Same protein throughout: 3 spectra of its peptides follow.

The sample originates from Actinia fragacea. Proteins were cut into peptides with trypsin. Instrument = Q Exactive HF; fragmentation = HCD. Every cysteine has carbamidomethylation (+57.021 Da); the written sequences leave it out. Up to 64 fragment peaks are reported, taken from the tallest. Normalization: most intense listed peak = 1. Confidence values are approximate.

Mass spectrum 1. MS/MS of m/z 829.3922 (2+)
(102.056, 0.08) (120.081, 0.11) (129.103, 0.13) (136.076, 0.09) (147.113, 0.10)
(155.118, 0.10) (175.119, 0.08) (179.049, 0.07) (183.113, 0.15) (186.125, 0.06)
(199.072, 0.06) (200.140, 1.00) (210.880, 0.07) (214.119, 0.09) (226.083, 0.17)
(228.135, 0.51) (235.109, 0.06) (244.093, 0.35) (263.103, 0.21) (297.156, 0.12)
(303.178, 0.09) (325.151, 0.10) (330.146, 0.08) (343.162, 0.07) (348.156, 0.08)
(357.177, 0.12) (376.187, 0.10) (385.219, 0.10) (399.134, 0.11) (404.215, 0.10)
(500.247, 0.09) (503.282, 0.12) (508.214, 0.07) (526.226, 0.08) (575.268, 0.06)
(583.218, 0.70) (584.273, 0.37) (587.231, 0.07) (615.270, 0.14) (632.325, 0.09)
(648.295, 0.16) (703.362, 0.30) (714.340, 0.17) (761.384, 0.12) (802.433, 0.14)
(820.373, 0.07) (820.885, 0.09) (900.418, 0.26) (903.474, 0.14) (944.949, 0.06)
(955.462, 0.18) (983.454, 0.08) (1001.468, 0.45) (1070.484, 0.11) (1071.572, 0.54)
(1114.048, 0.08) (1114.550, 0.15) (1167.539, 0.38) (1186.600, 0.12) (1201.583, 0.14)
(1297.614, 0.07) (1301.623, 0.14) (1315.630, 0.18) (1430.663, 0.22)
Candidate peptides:
- ENVNSLTWVDDHTK, probability 90%
Matched peaks: 147.113 [y1] | 385.219 [y3] | 500.247 [y4] | 615.270 [y5] | 714.340 [y6] | 900.418 [y7] | 1001.468 [y8] | 1114.550 [y9] | 1201.583 [y10] | 1315.630 [y11] | 244.093 [b2] | 343.162 [b3] | 129.103 [y1-H2O] | 983.454 [y8-H2O] | 1297.614 [y11-H2O] | 226.083 [b2-H2O] | 325.151 [b3-H2O] | 526.226 [b5-H2O] | 102.056 [a1] | 820.885 [p-NH3^2+]
Probable co-eluting peptide: FDLNPDGHLSEEQR/2 at m/z 828.89, with 175.119 [y1] | 263.103 [b2] | 303.178 [y2] | 376.187 [b3] | 648.295 [y5] | 761.384 [y6] | 955.462 [y8] | 1070.484 [y9] | 1167.539 [y10]

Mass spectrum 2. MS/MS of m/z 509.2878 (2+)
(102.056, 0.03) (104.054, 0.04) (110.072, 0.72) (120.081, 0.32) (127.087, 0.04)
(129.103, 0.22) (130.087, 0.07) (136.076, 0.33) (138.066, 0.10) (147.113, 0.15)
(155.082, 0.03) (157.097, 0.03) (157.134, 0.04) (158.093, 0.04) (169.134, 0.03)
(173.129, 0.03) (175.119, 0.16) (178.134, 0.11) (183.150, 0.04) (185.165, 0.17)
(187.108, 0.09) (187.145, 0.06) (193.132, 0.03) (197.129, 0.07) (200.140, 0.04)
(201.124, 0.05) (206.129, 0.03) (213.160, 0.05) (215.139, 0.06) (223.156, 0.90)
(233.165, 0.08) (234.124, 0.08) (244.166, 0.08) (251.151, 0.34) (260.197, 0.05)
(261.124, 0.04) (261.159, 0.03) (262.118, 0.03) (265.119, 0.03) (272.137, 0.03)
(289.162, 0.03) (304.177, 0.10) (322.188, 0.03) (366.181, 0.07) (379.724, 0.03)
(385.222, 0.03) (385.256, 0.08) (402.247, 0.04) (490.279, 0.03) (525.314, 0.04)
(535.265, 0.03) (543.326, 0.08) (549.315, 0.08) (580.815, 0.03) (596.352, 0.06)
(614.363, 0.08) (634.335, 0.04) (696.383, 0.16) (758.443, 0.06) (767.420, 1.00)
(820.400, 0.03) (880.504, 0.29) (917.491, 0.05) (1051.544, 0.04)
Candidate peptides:
- HIAFFLGGR, probability 99%
Matched peaks: 175.119 [y1] | 289.162 [y3] | 402.247 [y4] | 549.315 [y5] | 696.383 [y6] | 767.420 [y7] | 880.504 [y8] | 251.151 [b2] | 322.188 [b3] | 158.093 [y1-NH3] | 272.137 [y3-NH3] | 385.222 [y4-NH3] | 304.177 [b3-H2O] | 223.156 [a2] | 233.165 [int(FL-CO)] | 261.159 [int(FL)] | 366.181 [int(AFF)] | 110.072 [Imm-H] | 120.081 [Imm-F]

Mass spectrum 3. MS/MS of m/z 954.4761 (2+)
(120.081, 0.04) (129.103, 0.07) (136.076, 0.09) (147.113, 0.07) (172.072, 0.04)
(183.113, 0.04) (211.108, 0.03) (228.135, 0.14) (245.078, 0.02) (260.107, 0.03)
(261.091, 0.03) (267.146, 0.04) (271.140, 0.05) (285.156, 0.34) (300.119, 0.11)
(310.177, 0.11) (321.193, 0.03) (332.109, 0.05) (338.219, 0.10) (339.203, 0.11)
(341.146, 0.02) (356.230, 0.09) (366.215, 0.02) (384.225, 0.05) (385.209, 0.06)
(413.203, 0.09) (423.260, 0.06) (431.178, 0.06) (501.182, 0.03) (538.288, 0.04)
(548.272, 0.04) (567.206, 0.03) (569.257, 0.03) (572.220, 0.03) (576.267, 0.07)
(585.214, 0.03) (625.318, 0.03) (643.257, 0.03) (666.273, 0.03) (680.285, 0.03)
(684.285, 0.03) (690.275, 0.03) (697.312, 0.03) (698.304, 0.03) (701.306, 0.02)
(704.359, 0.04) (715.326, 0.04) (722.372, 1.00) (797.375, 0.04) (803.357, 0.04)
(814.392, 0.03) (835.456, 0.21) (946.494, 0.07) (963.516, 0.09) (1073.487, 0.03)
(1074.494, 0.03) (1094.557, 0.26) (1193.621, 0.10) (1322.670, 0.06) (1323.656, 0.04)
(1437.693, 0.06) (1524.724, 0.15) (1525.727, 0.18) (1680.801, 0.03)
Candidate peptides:
- LNGVSDEVMQIPSDIYK, probability 99%
Matched peaks: 147.113 [y1] | 310.177 [y2] | 423.260 [y3] | 538.288 [y4] | 625.318 [y5] | 722.372 [y6] | 835.456 [y7] | 963.516 [y8] | 1094.557 [y9] | 1193.621 [y10] | 1322.670 [y11] | 1437.693 [y12] | 1524.724 [y13] | 1680.801 [y15] | 228.135 [b2] | 285.156 [b3] | 384.225 [b4] | 715.326 [b7] | 814.392 [b8] | 1073.487 [b10] | 129.103 [y1-H2O] | 704.359 [y6-H2O] | 946.494 [y8-NH3] | 211.108 [b2-NH3] | 267.146 [b3-H2O] | 366.215 [b4-H2O] | 569.257 [b6-NH3] | 697.312 [b7-H2O] | 698.304 [b7-NH3] | 797.375 [b8-NH3] | 356.230 [a4] | 172.072 [int(NG)] | 245.078 [int(DE)] | 260.107 [int(MQ)] | 271.140 [int(NGV)] | 300.119 [int(PSD)] | 332.109 [int(SDE)] | 339.203 [int(QIP)] | 413.203 [int(IPSD)] | 431.178 [int(VSDE)] | 576.267 [int(PSDIY)] | 136.076 [Imm-Y] | 1074.494 [b10 isotope] | 1525.727 [y13 isotope]

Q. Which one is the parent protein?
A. Endothelin-converting enzyme homolog (LOC116300266, A0A6P8IC11, Actinia tenebrosa).

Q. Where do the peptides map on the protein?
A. LNGVSDEVMQIPSDIYK (146-162), HIAFFLGGR (264-272), ENVNSLTWVDDHTK (447-460).

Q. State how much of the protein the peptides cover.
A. 5% (40 of 760 residues).